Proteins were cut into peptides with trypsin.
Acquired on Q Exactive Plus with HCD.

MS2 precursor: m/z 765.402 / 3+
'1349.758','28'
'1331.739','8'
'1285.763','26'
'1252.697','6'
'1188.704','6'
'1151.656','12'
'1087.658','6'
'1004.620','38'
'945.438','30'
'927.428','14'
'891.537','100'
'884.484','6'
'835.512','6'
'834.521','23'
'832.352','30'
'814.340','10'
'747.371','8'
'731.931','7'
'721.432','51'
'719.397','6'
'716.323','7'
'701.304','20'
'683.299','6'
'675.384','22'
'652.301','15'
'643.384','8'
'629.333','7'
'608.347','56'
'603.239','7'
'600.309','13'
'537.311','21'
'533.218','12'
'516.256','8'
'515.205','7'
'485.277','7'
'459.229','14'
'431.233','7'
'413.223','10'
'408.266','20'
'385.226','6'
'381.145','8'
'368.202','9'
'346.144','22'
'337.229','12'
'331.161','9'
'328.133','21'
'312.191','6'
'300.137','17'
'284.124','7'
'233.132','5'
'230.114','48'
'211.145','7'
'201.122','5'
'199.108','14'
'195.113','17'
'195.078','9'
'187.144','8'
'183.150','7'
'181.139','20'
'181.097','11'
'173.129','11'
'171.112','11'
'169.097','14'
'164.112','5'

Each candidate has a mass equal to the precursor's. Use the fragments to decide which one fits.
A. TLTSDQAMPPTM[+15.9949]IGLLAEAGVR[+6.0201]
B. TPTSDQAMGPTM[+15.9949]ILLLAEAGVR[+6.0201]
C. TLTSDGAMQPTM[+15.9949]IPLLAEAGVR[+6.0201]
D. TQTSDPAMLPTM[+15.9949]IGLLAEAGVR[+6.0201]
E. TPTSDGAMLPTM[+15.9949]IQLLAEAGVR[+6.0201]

Answer: D (TQTSDPAMLPTM[+15.9949]IGLLAEAGVR[+6.0201]).

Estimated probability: 99%
Matched peaks: {"891.537": "y(9)", "608.347": "y(6)", "721.432": "y(7)", "230.114": "b(2)", "1004.620": "y(10)", "832.352": "b(8)", "945.438": "b(9)", "1349.758": "y(13)", "1285.763": "y(13)-CH4SO", "834.521": "y(8)", "346.144": "PTM[+15.9949] internal", "675.384": "y(13)^2", "328.133": "PTM[+15.9949]-H2O internal", "537.311": "y(5)", "181.139": "y(1)", "408.266": "y(4)", "701.304": "b(7)", "300.137": "PAM internal", "927.428": "b(9)-H2O", "169.097": "PA internal", "459.229": "LPTM[+15.9949] internal", "199.108": "PT internal", "337.229": "y(3)", "533.218": "b(5)", "1151.656": "y(11)", "171.112": "IG internal", "181.097": "PT-H2O internal", "814.340": "b(8)-H2O", "413.223": "PAML internal", "331.161": "b(3)", "1331.739": "y(13)-H2O", "643.384": "y(13)-CH4SO^2", "731.931": "y(14)^2", "284.124": "DPA internal", "431.233": "M[+15.9949]IGL internal", "629.333": "PTM[+15.9949]IGL internal", "183.150": "LP-CO internal", "515.205": "b(5)-H2O", "211.145": "LP internal", "1188.704": "y(12)-CH4SO", "1252.697": "y(12)", "312.191": "LPT internal", "1087.658": "y(11)-CH4SO", "683.299": "b(7)-H2O", "164.112": "y(1)-NH3"}